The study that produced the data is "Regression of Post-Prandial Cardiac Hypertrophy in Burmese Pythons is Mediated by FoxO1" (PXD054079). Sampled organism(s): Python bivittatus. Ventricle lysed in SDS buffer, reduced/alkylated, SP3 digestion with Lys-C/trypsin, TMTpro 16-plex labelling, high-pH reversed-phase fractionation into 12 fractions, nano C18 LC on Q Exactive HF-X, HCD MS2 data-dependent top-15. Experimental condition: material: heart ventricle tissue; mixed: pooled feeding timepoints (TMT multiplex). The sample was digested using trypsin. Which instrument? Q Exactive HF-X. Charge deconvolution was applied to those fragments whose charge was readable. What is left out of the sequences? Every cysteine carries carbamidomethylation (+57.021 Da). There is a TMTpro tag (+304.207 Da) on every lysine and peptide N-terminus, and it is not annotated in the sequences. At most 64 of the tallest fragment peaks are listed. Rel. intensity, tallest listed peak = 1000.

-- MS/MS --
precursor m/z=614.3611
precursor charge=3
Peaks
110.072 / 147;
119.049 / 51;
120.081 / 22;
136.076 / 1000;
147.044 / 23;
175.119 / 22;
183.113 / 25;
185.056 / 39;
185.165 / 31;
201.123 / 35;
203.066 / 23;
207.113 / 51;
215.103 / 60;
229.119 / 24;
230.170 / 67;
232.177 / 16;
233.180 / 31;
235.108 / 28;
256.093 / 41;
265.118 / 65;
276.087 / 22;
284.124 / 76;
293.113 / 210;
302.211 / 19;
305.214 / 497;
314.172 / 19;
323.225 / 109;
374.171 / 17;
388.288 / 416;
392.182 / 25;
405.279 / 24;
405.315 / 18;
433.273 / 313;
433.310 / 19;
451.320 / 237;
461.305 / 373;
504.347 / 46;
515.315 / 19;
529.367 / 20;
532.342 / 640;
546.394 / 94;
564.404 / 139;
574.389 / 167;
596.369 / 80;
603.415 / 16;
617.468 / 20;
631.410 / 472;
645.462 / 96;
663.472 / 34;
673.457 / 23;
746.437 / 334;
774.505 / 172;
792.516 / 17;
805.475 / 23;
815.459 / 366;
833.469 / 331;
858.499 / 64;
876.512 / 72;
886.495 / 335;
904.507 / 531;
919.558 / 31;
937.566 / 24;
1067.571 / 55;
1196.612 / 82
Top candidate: QVVDSAYE(-h2o)VIK
Confidence: 0.60
Could also be: something else (confidence 0.40)
Annotation: {"y1": 451.320, "y2": 564.404, "y3": 663.472, "y4": 774.505, "y5": 937.566, "b1": 433.273, "b2": 532.342, "b3": 631.410, "b4": 746.437, "b5": 833.469, "b6": 904.507, "b7": 1067.571, "y1-H2O": 433.310, "y2-H2O": 546.394, "y3-H2O": 645.462, "y5-H2O": 919.558, "b2-NH3": 515.315, "b5-H2O": 815.459, "b6-H2O": 886.495, "a1": 405.279, "a2": 504.347, "a3": 603.415, "a5": 805.475, "a6": 876.512, "int DS-H2O": 185.056, "int DS": 203.066, "int AY-CO": 207.113, "int VD": 215.103, "int AY": 235.108, "int VVD": 314.172, "int YE(-h2o)V": 374.171, "immonium Y": 136.076, "tag ion": 305.214}